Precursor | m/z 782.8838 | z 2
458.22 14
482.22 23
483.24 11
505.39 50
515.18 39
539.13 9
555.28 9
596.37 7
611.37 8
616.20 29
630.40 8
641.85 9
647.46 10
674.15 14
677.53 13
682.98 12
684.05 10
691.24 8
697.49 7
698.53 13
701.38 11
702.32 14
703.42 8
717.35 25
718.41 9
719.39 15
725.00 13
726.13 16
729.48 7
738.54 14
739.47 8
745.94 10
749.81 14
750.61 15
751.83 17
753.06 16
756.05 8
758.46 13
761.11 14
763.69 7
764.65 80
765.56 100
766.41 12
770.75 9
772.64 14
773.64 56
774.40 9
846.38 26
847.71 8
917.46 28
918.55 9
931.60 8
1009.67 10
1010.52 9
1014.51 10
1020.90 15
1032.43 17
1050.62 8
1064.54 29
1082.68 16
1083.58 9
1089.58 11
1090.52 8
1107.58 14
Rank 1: SIATQFAETTGPADR (99%)
Mods: none
Calculated mass: 1563.7529 Da
Mass error: +0.1 ppm
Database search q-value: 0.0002
Protein match: Type 2 DNA topoisomerase 6 subunit B (top6B, A0A8T5C032)
Ion assignments: y4 458.22, y5 +G 515.18, y6 +T 616.20, y7 +T 717.35, y8 +E 846.38, y9 +A 917.46, y10 +F 1064.54, y12 2+ +TQ 647.46, y13 2+ +A 682.98, b7 719.39, b10 +ETT 1050.62, b11 +G 1107.58, b6-H2O 630.40, b7-H2O 701.38, b7-NH3 702.32, b11-H2O 1089.58, parent-H2O 2+ 773.64, b7-NH3 iso1 703.42, y7 iso1 718.41, y9 iso1 918.55

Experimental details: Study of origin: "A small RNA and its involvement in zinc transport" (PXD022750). Sample organism: Haloferax volcanii. The sample: strain: H66; genotype: wild type; material: cells; extract: cytosolic fraction; medium: Hv-Ca medium with uracil; time: exponential phase (OD650 0.6-0.74). The digest was prepared with trypsin. Setup: LTQ Orbitrap Velos, CID. MS2 resolution: low (0.5 m/z tolerance).